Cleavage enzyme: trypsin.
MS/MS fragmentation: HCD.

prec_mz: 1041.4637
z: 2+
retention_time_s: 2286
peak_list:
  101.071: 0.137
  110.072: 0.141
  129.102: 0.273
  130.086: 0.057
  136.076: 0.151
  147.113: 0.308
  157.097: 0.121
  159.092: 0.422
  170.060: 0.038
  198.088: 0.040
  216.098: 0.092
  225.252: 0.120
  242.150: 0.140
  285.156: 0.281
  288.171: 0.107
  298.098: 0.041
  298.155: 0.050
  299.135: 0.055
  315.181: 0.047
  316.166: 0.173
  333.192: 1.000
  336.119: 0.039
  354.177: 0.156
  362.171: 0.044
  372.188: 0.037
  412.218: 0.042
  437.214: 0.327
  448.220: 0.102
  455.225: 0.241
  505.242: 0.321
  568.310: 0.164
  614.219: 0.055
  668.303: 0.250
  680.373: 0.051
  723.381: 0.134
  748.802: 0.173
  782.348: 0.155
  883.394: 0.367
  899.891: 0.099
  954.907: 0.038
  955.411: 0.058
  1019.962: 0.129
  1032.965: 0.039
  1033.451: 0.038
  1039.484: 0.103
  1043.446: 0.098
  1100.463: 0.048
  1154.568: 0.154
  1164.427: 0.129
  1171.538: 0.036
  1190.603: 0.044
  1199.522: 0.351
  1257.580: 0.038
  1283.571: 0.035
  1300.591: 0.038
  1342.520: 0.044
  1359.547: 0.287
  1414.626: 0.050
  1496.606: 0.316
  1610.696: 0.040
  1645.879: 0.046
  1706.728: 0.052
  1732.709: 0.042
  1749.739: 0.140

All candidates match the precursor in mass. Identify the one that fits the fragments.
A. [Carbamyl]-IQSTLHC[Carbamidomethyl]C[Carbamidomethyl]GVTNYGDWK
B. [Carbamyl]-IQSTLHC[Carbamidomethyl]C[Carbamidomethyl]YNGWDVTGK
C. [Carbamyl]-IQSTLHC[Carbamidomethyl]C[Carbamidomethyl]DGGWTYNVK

A: [Carbamyl]-IQSTLHC[Carbamidomethyl]C[Carbamidomethyl]GVTNYGDWK. Matched b and y ions: 20 for A, 12 for B and 12 for C.

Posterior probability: 0.90
Peak annotations: [(333.192, "y2"), (159.092, "W immonium"), (1199.522, "b10"), (505.242, "y4"), (1496.606, "y12"), (147.113, "y1"), (1359.547, "y11"), (285.156, "b2"), (129.102, "a1"), (668.303, "y5"), (455.225, "b4-H2O"), (316.166, "y2-NH3"), (748.802, "y12++"), (568.310, "b5-H2O"), (354.177, "b3-H2O"), (782.348, "y6"), (136.076, "Y immonium"), (110.072, "H immonium"), (1749.739, "b15"), (101.071, "Q immonium"), (723.381, "b6"), (157.097, "b1"), (1039.484, "y9"), (448.220, "y3"), (1043.446, "b8"), (216.098, "int(QS)"), (955.411, "y16-NH3++ iso1"), (130.086, "y1-NH3"), (1414.626, "b12"), (1100.463, "b9"), (315.181, "y2-H2O"), (1342.520, "y11-NH3"), (1732.709, "b15-NH3"), (298.098, "int(HC[Carbamidomethyl])"), (198.088, "int(QS-H2O)"), (336.119, "int(YGD)"), (1300.591, "b11"), (954.907, "y16-NH3++"), (372.188, "b3"), (1171.538, "a10")]